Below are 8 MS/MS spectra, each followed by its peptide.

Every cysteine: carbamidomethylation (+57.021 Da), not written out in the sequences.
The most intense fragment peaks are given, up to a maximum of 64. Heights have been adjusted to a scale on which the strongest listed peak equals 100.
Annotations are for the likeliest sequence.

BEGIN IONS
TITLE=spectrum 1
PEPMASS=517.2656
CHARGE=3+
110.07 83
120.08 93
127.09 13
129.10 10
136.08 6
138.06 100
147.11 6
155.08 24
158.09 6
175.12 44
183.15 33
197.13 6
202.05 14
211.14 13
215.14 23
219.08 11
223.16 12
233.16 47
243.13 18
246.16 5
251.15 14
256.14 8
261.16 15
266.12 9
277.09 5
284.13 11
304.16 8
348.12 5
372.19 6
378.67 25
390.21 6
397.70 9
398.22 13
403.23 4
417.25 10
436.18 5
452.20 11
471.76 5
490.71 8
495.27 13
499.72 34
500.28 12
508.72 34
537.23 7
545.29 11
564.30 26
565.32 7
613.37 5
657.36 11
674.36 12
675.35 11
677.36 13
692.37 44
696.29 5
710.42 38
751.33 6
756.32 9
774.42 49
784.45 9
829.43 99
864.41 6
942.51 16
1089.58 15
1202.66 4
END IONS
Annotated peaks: 175.12 y1 +R, 304.16 y2 +E, 417.25 y3 +L, 692.37 y5 +QF, 829.43 y6 +H, 942.51 y7 +I, 471.76 y7(2+), 1089.58 y8 +F, 545.29 y8(2+), 1202.66 y9 +I, 219.08 b2 +AM(ox), 348.12 b3 +E, 158.09 y1-NH3, 674.36 y5-H2O, 675.35 y5-NH3, 657.36 y10-H2O(2+), 155.08 b2-CH4SO, 215.14 internal-EI-CO, 223.16 internal-IH-CO, 233.16 internal-IF-CO, 243.13 internal-EI, 251.15 internal-IH, 261.16 internal-IF, 266.12 internal-HQ, 277.09 internal-M(ox)E, 398.22 internal-FIH, 110.07 imm(H), 120.08 imm(F)
Possible sequences:
1. AM(ox)EIFIHQFLER	very high

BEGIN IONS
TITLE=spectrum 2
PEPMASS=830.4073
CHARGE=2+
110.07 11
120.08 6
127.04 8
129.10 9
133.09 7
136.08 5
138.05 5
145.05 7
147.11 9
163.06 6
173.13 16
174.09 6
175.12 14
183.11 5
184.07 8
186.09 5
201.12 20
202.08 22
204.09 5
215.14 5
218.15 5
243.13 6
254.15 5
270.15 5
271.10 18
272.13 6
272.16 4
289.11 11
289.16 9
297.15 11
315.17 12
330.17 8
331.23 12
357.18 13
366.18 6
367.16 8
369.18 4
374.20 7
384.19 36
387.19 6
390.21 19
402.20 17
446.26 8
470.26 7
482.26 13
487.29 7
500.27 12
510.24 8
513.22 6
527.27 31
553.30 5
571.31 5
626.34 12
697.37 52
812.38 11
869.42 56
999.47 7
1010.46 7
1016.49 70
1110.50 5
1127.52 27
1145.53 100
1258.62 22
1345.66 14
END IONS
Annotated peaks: 175.12 y1 +R, 289.16 y2 +N, 390.21 y3 +T, 527.27 y4 +H, 626.34 y5 +V, 697.37 y6 +A, 869.42 y8 +GD, 1016.49 y9 +F, 1145.53 y10 +E, 1258.62 y11 +I, 1345.66 y12 +S, 201.12 b2 +LS, 315.17 b3 +N, 402.20 b4 +S, 510.24 y4-NH3, 999.47 y9-NH3, 1127.52 y10-H2O, 183.11 b2-H2O, 297.15 b3-H2O, 384.19 b4-H2O, 173.13 a2, 374.20 a4, 174.09 internal-SN-CO, 184.07 internal-SN-H2O, 202.08 internal-SN, 215.14 internal-IE-CO, 243.13 internal-IE, 271.10 internal-SNS-H2O, 289.11 internal-SNS, 330.17 internal-SIE, 110.07 imm(H), 120.08 imm(F)
Possible sequences:
1. LSNSIEFGDAVHTNR	very high

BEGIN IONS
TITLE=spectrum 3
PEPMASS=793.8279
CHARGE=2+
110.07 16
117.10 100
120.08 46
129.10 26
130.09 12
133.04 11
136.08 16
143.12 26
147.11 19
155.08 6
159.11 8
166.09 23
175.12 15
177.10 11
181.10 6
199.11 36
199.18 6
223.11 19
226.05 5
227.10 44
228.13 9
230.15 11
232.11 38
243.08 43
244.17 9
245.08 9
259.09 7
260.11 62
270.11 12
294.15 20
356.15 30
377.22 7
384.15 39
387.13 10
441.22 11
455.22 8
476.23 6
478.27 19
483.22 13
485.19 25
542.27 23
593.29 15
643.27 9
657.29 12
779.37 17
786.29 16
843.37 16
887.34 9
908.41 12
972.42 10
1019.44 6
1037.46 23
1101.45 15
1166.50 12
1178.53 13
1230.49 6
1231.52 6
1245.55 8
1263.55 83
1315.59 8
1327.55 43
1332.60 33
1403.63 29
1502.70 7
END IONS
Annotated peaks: 147.11 y1 +K, 294.15 y2 +M(ox), 441.22 y3 +F, 542.27 y4 +T, 657.29 y5 +D, 843.37 y6 +W, 972.42 y7 +E, 1101.45 y8 +E, 1230.49 y9 +E, 1327.55 y10 +P, 260.11 b2 +VC, 129.10 y1-H2O, 130.09 y1-NH3, 230.15 y2-CH4SO, 377.22 y3-CH4SO, 478.27 y4-CH4SO, 593.29 y5-CH4SO, 779.37 y6-CH4SO, 908.41 y7-CH4SO, 1037.46 y8-CH4SO, 1166.50 y9-CH4SO, 1263.55 y10-CH4SO, 232.11 a2, 356.15 internal-PEE, 387.13 internal-CPE, 485.19 internal-PEEE, 786.29 internal-PEEEWD, 120.08 imm(F), 133.04 imm(C(cam))
Possible sequences:
1. VCPEEEWDTFM(ox)K	very high

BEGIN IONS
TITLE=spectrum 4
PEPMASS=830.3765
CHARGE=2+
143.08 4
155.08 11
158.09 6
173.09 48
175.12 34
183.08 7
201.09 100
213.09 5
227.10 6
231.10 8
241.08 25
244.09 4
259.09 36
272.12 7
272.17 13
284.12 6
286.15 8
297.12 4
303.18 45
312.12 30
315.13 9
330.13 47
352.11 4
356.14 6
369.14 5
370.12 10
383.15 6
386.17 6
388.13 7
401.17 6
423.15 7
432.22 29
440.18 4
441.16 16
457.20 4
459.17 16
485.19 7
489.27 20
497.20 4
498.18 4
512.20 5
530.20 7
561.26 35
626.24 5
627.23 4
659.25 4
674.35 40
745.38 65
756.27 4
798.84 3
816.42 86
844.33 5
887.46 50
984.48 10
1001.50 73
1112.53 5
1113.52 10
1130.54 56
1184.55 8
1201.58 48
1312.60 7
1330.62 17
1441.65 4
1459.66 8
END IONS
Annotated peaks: 175.12 y1 +R, 303.18 y2 +Q, 432.22 y3 +E, 561.26 y4 +E, 674.35 y5 +L, 745.38 y6 +A, 816.42 y7 +A, 887.46 y8 +A, 1001.50 y9 +N, 1130.54 y10 +E, 1201.58 y11 +A, 1330.62 y12 +E, 1459.66 y13 +E, 201.09 b2 +AE, 330.13 b3 +E, 459.17 b4 +E, 659.25 b6 +AE, 844.33 b8 +NA, 158.09 y1-NH3, 286.15 y2-NH3, 984.48 y9-NH3, 1112.53 y10-H2O, 1113.52 y10-NH3, 1184.55 y11-NH3, 1312.60 y12-H2O, 1441.65 y13-H2O, 183.08 b2-H2O, 312.12 b3-H2O, 441.16 b4-H2O, 512.20 b5-H2O, 756.27 b7-NH3, 173.09 a2, 143.08 internal-AA, 231.10 internal-EE-CO, 241.08 internal-EE-H2O, 244.09 internal-EN, 259.09 internal-EE, 297.12 internal-AEN-H2O, 315.13 internal-AEN, 370.12 internal-EEE-H2O, 386.17 internal-AENA, 388.13 internal-EEE
Possible sequences:
1. AEEEAENAAALEEQR	very high

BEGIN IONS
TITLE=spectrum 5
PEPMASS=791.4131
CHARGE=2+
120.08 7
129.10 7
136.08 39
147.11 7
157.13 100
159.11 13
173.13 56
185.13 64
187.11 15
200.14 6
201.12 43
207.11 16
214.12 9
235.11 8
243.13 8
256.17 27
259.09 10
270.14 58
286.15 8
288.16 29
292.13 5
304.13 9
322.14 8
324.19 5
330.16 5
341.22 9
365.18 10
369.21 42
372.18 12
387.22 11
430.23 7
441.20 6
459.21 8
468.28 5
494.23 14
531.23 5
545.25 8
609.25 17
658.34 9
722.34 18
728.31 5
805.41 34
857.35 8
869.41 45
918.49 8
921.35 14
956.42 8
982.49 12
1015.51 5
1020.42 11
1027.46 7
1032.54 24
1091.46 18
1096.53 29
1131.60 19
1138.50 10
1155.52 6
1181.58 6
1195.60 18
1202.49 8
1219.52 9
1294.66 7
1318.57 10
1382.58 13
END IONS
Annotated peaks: 147.11 y1 +K, 365.18 y3 +M(ox)A, 494.23 y4 +E, 609.25 y5 +D, 722.34 y6 +L, 869.41 y7 +F, 982.49 y8 +I, 1096.53 y9 +N, 1195.60 y10 +V, 1294.66 y11 +V, 201.12 b2 +SL, 288.16 b3 +S, 387.22 b4 +V, 129.10 y1-H2O, 200.14 y2-H2O, 430.23 y4-CH4SO, 545.25 y5-CH4SO, 658.34 y6-CH4SO, 805.41 y7-CH4SO, 918.49 y8-CH4SO, 1032.54 y9-CH4SO, 1131.60 y10-CH4SO, 270.14 b3-H2O, 369.21 b4-H2O, 468.28 b5-H2O, 173.13 a2, 120.08 imm(F)
Possible sequences:
1. SLSVVNIFLDEM(ox)AK	very high

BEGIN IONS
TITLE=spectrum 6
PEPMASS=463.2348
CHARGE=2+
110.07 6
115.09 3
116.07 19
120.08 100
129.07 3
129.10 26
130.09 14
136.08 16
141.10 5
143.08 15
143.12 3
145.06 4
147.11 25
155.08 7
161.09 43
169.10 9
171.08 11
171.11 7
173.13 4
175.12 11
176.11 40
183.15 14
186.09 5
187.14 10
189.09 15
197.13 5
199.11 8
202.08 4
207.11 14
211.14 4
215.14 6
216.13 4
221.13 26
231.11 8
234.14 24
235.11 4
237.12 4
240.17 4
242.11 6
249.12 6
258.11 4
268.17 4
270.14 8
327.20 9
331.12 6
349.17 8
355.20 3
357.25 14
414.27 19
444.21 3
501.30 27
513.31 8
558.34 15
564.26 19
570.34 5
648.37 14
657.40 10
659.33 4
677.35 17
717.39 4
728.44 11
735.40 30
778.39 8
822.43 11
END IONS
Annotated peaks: 147.11 y1 +K, 234.14 y2 +S, 349.17 y3 +D, 564.26 y5 +TN, 677.35 y6 +L, 778.39 y7 +T, 249.12 b2 +FT, 129.10 y1-H2O, 130.09 y1-NH3, 216.13 y2-H2O, 659.33 y6-H2O, 231.11 b2-H2O, 221.13 a2, 331.12 internal-TND, 444.21 internal-LTND, 120.08 imm(F)
Possible sequences:
1. FTLTNDSK	very high

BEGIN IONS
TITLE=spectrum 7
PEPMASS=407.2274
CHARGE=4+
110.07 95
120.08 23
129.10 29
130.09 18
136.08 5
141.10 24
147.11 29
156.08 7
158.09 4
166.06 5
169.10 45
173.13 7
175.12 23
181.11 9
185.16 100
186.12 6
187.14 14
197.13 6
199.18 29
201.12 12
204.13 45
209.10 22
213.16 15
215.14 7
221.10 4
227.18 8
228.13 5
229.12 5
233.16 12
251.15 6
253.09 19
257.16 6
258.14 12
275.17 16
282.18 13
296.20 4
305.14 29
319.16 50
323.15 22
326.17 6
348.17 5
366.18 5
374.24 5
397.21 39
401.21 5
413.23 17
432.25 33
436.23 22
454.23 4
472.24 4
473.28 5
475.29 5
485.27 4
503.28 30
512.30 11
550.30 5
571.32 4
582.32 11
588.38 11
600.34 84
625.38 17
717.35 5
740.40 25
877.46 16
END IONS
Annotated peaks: 175.12 y1 +R, 413.23 y3 +HT, 512.30 y4 +V, 625.38 y5 +I, 740.40 y6 +D, 877.46 y7 +H, 209.10 b2 +HA, 323.15 b3 +N, 436.23 b4 +I, 158.09 y1-NH3, 305.14 b3-H2O, 181.11 a2, 366.18 internal-LHD, 110.07 imm(H)
Possible sequences:
1. HANIVTLHDIVHTR	very high

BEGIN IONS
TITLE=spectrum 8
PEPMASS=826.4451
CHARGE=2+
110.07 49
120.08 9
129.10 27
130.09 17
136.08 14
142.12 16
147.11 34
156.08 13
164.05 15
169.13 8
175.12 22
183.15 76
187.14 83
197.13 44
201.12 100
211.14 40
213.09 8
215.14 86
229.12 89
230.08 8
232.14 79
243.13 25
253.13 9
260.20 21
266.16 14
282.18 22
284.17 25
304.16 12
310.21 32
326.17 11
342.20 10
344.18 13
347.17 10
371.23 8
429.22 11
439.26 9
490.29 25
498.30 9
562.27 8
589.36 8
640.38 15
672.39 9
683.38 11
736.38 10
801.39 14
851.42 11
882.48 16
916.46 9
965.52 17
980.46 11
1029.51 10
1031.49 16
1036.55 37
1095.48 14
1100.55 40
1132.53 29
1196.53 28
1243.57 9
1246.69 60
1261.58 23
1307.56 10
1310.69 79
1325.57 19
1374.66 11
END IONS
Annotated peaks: 147.11 y1 +K, 284.17 y2 +H, 498.30 y4 +TL, 683.38 y6 +NA, 882.48 y8 +AQ, 1029.51 y9 +M(ox), 1100.55 y10 +A, 1310.69 y12 +PI, 229.12 b2 +DI, 342.20 b3 +L, 439.26 b4 +P, 129.10 y1-H2O, 130.09 y1-NH3, 266.16 y2-H2O, 965.52 y9-CH4SO, 1036.55 y10-CH4SO, 1246.69 y12-CH4SO, 201.12 a2, 282.18 internal-PIA, 429.22 internal-PIAM(ox), 110.07 imm(H)
Possible sequences:
1. DILPIAM(ox)AQNATLHK	very high

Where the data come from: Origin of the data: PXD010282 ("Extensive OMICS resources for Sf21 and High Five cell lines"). Organisms in this study: Spodoptera frugiperda and Trichoplusia ni. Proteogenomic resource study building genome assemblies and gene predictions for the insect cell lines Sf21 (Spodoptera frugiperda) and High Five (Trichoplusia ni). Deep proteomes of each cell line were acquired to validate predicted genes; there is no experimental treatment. Proteolysis: trypsin. Note that fragments of known charge are reported as if singly charged.